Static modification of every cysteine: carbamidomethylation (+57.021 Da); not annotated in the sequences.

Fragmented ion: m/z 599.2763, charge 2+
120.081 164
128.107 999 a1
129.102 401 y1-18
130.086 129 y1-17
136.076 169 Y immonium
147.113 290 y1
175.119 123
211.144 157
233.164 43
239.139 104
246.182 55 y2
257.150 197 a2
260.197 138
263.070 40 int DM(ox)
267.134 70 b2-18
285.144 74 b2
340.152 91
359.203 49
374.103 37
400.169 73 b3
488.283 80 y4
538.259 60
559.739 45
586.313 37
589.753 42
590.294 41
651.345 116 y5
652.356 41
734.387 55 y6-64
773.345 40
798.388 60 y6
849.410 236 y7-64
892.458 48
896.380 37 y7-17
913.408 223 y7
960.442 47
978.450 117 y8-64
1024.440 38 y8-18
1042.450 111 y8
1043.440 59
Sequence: (ac)-LEDM(ox)YNQVK
Posterior probability: 85%
Formula: C51H80N12O19S
Calculated monoisotopic mass: 1196.5383 Da
Precursor mass error: -0.2 ppm
Bond coverage: 7 of 8
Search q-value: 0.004
Protein match: Apolipoprotein A-I (LOC127362115, A0A8P4GDQ8)
Position in protein: 70-78
Species: Dicentrarchus labrax
Measured neutral mass: 1196.538 Da
Order taken from the database: N6-Q7

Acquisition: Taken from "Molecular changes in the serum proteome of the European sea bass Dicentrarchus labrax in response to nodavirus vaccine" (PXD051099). The specimen is from Dicentrarchus labrax. Conditions of this sample: material: blood serum. Proteins were proteolysed with trypsin. MS instrument: Orbitrap Exploris 480.